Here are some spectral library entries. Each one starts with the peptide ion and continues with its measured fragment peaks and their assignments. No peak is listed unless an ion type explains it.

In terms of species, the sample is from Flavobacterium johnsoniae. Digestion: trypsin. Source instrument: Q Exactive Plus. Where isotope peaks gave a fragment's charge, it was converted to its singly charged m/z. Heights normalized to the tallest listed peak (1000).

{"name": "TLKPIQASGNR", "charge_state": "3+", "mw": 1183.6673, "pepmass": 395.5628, "msms": [
  {"mz": 84.045, "intensity": 376, "ann": "imm(Q-NH3)"},
  {"mz": 84.081, "intensity": 602, "ann": "imm(K-NH3)"},
  {"mz": 86.097, "intensity": 1000, "ann": "imm(L/I)"},
  {"mz": 87.056, "intensity": 163, "ann": "imm(N)"},
  {"mz": 101.071, "intensity": 202, "ann": "imm(Q)"},
  {"mz": 175.119, "intensity": 139, "ann": "y1"},
  {"mz": 187.144, "intensity": 597, "ann": "a2"},
  {"mz": 215.139, "intensity": 128, "ann": "b2"},
  {"mz": 307.654, "intensity": 64, "ann": "y6-H2O(2+)"},
  {"mz": 346.185, "intensity": 113, "ann": "y3"},
  {"mz": 421.730, "intensity": 89, "ann": "y8(2+)"},
  {"mz": 433.215, "intensity": 462, "ann": "y4"},
  {"mz": 477.263, "intensity": 67, "ann": "y9-NH3(2+)"},
  {"mz": 504.251, "intensity": 653, "ann": "y5"},
  {"mz": 615.282, "intensity": 160, "ann": "y6-NH3"},
  {"mz": 632.313, "intensity": 107, "ann": "y6"},
  {"mz": 745.389, "intensity": 69, "ann": "y7"},
  {"mz": 842.454, "intensity": 112, "ann": "y8"},
  {"mz": 970.542, "intensity": 293, "ann": "y9"}
]}
Match confidence: 99%

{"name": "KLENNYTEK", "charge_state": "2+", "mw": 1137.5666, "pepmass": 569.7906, "msms": [
  {"mz": 84.081, "intensity": 946, "ann": "imm(K-NH3)"},
  {"mz": 86.097, "intensity": 128, "ann": "imm(L/I)"},
  {"mz": 101.108, "intensity": 153, "ann": "a1"},
  {"mz": 129.102, "intensity": 1000, "ann": "y1-H2O"},
  {"mz": 130.086, "intensity": 160, "ann": "y1-NH3"},
  {"mz": 136.075, "intensity": 164, "ann": "imm(Y)"},
  {"mz": 147.113, "intensity": 267, "ann": "y1"},
  {"mz": 242.186, "intensity": 69, "ann": "b2"},
  {"mz": 258.144, "intensity": 98, "ann": "y2-H2O"},
  {"mz": 276.153, "intensity": 90, "ann": "y2"},
  {"mz": 377.204, "intensity": 67, "ann": "y3"},
  {"mz": 540.265, "intensity": 60, "ann": "y4"},
  {"mz": 768.342, "intensity": 101, "ann": "y6"},
  {"mz": 879.376, "intensity": 68, "ann": "y7-H2O"},
  {"mz": 897.393, "intensity": 506, "ann": "y7"},
  {"mz": 992.459, "intensity": 65, "ann": "b8"},
  {"mz": 1010.477, "intensity": 301, "ann": "y8"}
]}
Match confidence: 99%

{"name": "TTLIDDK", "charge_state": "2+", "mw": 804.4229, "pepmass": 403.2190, "msms": [
  {"mz": 74.061, "intensity": 395, "ann": "a1"},
  {"mz": 84.081, "intensity": 1000, "ann": "imm(K-NH3)"},
  {"mz": 86.097, "intensity": 737, "ann": "imm(L/I)"},
  {"mz": 129.102, "intensity": 861, "ann": "y1-H2O"},
  {"mz": 130.086, "intensity": 917, "ann": "y1-NH3"},
  {"mz": 147.113, "intensity": 844, "ann": "y1"},
  {"mz": 175.106, "intensity": 287, "ann": "a2"},
  {"mz": 203.103, "intensity": 200, "ann": "b2"},
  {"mz": 262.139, "intensity": 333, "ann": "y2"},
  {"mz": 298.175, "intensity": 80, "ann": "b3-H2O"},
  {"mz": 377.167, "intensity": 271, "ann": "y3"},
  {"mz": 490.251, "intensity": 238, "ann": "y4"},
  {"mz": 603.333, "intensity": 400, "ann": "y5"},
  {"mz": 704.378, "intensity": 69, "ann": "y6"}
]}
Match confidence: 99%

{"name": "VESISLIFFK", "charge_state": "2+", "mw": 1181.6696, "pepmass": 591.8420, "msms": [
  {"mz": 84.045, "intensity": 29, "ann": "imm(E-H2O)"},
  {"mz": 84.081, "intensity": 34, "ann": "imm(K-NH3)"},
  {"mz": 86.097, "intensity": 156, "ann": "imm(L/I)"},
  {"mz": 102.055, "intensity": 121, "ann": "imm(E)"},
  {"mz": 120.081, "intensity": 52, "ann": "imm(F)"},
  {"mz": 129.102, "intensity": 55, "ann": "y1-H2O"},
  {"mz": 130.086, "intensity": 44, "ann": "y1-NH3"},
  {"mz": 147.113, "intensity": 125, "ann": "y1"},
  {"mz": 199.071, "intensity": 23, "ann": "internal ES-H2O"},
  {"mz": 201.123, "intensity": 1000, "ann": "a2"},
  {"mz": 217.082, "intensity": 25, "ann": "internal ES"},
  {"mz": 229.118, "intensity": 606, "ann": "b2"},
  {"mz": 288.155, "intensity": 52, "ann": "a3"},
  {"mz": 294.181, "intensity": 161, "ann": "y2"},
  {"mz": 296.196, "intensity": 24, "ann": "internal ISL-H2O"},
  {"mz": 298.139, "intensity": 168, "ann": "b3-H2O"},
  {"mz": 314.207, "intensity": 108, "ann": "internal ISL"},
  {"mz": 316.150, "intensity": 162, "ann": "b3"},
  {"mz": 401.239, "intensity": 121, "ann": "internal SISL"},
  {"mz": 411.224, "intensity": 18, "ann": "b4-H2O"},
  {"mz": 441.250, "intensity": 452, "ann": "y3"},
  {"mz": 461.276, "intensity": 60, "ann": "internal SLIF"},
  {"mz": 554.334, "intensity": 188, "ann": "y4"},
  {"mz": 667.417, "intensity": 107, "ann": "y5"},
  {"mz": 754.449, "intensity": 513, "ann": "y6"},
  {"mz": 867.531, "intensity": 143, "ann": "y7"},
  {"mz": 936.555, "intensity": 45, "ann": "y8-H2O"},
  {"mz": 954.564, "intensity": 892, "ann": "y8"},
  {"mz": 1065.598, "intensity": 73, "ann": "y9-H2O"},
  {"mz": 1083.605, "intensity": 205, "ann": "y9"}
]}
Match confidence: 99%